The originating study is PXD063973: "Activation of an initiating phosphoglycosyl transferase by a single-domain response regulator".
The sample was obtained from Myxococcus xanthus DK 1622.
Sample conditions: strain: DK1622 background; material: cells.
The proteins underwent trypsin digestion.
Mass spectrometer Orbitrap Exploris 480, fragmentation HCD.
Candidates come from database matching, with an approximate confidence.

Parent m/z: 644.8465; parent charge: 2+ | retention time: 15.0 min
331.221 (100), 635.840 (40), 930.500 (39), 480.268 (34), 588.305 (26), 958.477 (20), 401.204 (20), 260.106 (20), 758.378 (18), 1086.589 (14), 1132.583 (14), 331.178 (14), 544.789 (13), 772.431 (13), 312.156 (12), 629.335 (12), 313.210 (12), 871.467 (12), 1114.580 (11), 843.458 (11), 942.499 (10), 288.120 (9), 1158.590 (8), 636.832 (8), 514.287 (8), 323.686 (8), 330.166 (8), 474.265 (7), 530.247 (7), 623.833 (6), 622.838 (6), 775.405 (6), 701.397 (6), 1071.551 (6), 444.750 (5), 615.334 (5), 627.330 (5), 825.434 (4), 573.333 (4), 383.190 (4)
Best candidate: ISEALETVDRR (prob. 99%)
PTMs: none; Calculated monoisotopic mass: 1287.6783 Da; Backbone bonds with an ion: 8 of 10; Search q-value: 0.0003; Protein: Small ribosomal subunit protein uS4A (rpsD1, Q1D749); Position in protein: 157-167; Protein's organism: Myxococcus xanthus; Measured neutral mass: 1287.678 Da
Ions assigned:
ion	m/z
y2 +RR	331.221
y5++ +TVD	323.686
y6 +E	775.405
y7++ +L	444.750
y8++ +A	480.268
y9++ +E	544.789
y10++ +S	588.305
b3 +ISE	330.166
b4 +A	401.204
b5 +L	514.287
b9	958.477
b10 +R	1114.580
y2-H2O	313.210
y5-NH3	629.335
y6-NH3	758.378
y7-NH3	871.467
y8-NH3	942.499
y9-NH3	1071.551
b3-H2O	312.156
b4-H2O	383.190
b8-H2O	825.434
parent-H2O++	635.840
internal SEA	288.120